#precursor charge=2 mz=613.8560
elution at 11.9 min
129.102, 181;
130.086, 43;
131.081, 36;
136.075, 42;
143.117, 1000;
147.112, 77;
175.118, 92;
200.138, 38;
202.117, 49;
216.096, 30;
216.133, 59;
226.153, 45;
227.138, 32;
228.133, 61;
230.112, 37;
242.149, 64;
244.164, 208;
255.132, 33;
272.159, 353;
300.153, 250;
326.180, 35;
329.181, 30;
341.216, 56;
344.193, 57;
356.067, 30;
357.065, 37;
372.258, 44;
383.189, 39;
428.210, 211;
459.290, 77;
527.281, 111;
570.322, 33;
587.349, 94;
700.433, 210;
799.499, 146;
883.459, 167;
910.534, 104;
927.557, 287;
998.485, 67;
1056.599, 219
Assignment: [Carbamidomethyl]-IEQVIQSKPK [0.85]
Modifications: carbamidomethylation on the N-terminus; Chemical formula: C54H95N15O17; Theoretical neutral mass: 1225.7030 Da; Precursor error: -4.6 ppm; Share of listed intensity explained: 87%; Backbone bonds with an ion: 9 of 9; Order not fixed by the main ion series: none
Peak assignments: 129.102 [y1-H2O], 130.086 [y1-NH3], 143.117 [a1], 147.112 [y1], 200.138 [int QV-CO], 216.096 [int QS], 216.133 [int SK], 226.153 [y2-H2O], 227.138 [y2-NH3], 228.133 [int QV], 242.149 [int IQ], 244.164 [y2], 272.159 [a2], 300.153 [b2], 326.180 [int QSK-H2O], 329.181 [int IQS], 341.216 [int QVI], 344.193 [int QSK], 372.258 [y3], 428.210 [b3], 459.290 [y4], 527.281 [b4], 570.322 [y5-NH3], 587.349 [y5], 700.433 [y6], 799.499 [y7], 910.534 [y8-NH3], 927.557 [y8], 1056.599 [y9]

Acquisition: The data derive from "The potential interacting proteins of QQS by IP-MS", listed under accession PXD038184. The sample under study is from Arabidopsis thaliana. Conditions of this sample: material: anthers; time: flower stage 12-15; extract: immunoprecipitate. The digest was prepared with trypsin. Run on LTQ, fragmented with HCD.